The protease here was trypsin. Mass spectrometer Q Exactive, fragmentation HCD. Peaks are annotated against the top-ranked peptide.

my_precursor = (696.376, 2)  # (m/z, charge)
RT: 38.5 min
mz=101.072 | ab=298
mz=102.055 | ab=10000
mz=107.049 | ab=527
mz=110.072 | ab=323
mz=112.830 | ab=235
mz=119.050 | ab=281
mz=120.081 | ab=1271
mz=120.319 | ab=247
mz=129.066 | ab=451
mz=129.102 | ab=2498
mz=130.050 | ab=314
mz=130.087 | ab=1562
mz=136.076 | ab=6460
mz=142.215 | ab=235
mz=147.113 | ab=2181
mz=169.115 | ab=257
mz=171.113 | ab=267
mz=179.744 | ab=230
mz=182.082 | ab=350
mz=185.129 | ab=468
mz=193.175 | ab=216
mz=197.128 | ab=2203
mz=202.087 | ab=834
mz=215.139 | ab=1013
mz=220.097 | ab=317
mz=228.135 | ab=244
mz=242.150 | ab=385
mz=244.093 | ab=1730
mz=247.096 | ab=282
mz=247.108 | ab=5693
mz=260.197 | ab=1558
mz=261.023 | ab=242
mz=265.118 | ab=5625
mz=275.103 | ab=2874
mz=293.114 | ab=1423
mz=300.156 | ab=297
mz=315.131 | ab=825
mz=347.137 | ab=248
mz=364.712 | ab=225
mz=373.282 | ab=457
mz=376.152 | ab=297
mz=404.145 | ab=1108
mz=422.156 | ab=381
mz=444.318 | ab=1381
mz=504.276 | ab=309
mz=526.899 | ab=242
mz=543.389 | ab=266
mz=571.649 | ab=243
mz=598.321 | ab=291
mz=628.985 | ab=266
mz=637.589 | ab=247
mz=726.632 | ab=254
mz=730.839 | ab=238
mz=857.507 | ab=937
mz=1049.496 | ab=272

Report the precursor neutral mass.
Using (m/z − 1.00728) × 2, the mass is 1390.737 Da.

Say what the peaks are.
a1 at 102.06, y1-H2O at 129.10, y1-NH3 at 130.09, immonium Y at 136.08, y1 at 147.11, internal AV at 171.11, internal AL at 185.13, internal IN at 228.14, internal AVA at 242.15, internal NE at 244.09, y2 at 260.20, a2 at 265.12, b2-H2O at 275.10, b2 at 293.11, internal EAV at 300.16, internal NEA at 315.13, y3 at 373.28, b3-H2O at 404.15, b3 at 422.16, y4 at 444.32, y5 at 543.39, y8 at 857.51

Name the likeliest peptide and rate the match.
* EYEINEAVALLK - 99%